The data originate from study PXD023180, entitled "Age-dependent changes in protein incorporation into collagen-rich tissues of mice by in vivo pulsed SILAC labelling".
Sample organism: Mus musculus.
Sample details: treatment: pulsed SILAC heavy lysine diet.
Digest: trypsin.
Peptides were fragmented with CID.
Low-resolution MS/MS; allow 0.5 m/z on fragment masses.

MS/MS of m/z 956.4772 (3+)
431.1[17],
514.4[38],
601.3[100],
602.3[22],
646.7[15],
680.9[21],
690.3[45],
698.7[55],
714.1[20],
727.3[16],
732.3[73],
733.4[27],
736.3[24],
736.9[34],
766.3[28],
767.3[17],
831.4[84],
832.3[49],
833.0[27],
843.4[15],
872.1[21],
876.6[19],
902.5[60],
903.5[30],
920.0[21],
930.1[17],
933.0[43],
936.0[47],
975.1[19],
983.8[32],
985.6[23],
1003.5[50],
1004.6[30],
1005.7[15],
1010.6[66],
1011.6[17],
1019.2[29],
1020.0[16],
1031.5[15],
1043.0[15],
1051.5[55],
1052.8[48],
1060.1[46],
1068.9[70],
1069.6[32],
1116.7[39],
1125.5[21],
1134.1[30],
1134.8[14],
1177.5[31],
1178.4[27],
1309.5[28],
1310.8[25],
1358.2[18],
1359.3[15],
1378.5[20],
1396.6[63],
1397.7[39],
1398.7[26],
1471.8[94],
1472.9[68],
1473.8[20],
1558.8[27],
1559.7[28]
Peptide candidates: {"THPSQSQPFADLSPEELTAVMSFLTK[+6.0201]": "90%"}
PTMs: a heavy SILAC label on K26
Calculated mass: 2866.4154 Da
Precursor mass error: -2.0 ppm
Explained intensity: 66%
Bond coverage: 11 of 25
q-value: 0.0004
Species: Mus musculus
Observed mass: 2866.410 Da
Residues the ladder does not order: T1-Q7, P8-L12, P14-E16, F23-T25
Fragment assignments:
y4: 514.4
y5: 601.3
y5 M+1: 602.3
b13²⁺: 698.7
y6: 732.3
y6 M+1: 733.4
y13²⁺: 736.3
b7: 766.3
b7 M+1: 767.3
y7: 831.4
y7 M+1: 832.3
b16²⁺: 876.6
y8: 902.5
y8 M+1: 903.5
b17²⁺: 933.0
b18²⁺: 983.8
y9-H2O: 985.6
y9: 1003.5
y9 M+1: 1004.6
b19²⁺: 1019.2
y19²⁺: 1051.5
b20²⁺: 1068.9
y10: 1116.7
b21-NH3²⁺ or b21-H2O²⁺: 1125.5
b21²⁺: 1134.1
b22²⁺: 1177.5
b12: 1309.5
b25²⁺: 1358.2
b13: 1396.6
b13 M+1: 1397.7
y13: 1471.8
y13 M+1: 1472.9
y14: 1558.8
y14 M+1: 1559.7